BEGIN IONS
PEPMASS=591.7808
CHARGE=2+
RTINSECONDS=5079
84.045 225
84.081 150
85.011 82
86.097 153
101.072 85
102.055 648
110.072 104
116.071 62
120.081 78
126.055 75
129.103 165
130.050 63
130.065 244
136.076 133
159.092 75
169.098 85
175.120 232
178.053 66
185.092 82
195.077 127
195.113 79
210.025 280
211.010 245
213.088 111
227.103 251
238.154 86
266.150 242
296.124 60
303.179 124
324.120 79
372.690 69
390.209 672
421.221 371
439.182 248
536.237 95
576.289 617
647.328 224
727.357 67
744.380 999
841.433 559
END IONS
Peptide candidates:
1. (pyro)-QTEPPAWSQR [secure, 99%]
Modified residues: cyclisation to pyroglutamate on the N-terminus; Precursor mass error: +0.4 ppm; Share of listed intensity explained: 76%; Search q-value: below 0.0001; Neutral mass: 1181.547 Da; Order not shown by the fragments: Q1-T2
What each peak is: 744.380 -> y6; 390.209 -> y3; 102.055 -> imm E; 576.289 -> y4; 841.433 -> y7; 421.221 -> y7++; 227.103 -> internal-EP; 439.182 -> b4; 266.150 -> internal-PPA; 175.120 -> y1; 84.045 -> a1; 647.328 -> y5; 195.077 -> b2-H2O; 303.179 -> y2; 213.088 -> b2; 536.237 -> b5; 101.072 -> imm Q; 169.098 -> internal-PA; 185.092 -> a2; 324.120 -> b3-H2O; 195.113 -> internal-PP; 159.092 -> imm W; 372.690 -> y6++; 727.357 -> y6-NH3

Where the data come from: The study's record names Leishmania tarentolae and Trypanosoma cruzi cruzi. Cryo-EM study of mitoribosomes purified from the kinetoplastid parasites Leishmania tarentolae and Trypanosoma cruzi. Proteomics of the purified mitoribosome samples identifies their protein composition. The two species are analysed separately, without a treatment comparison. Enzyme used for proteolysis: trypsin. Data acquired on Q Exactive.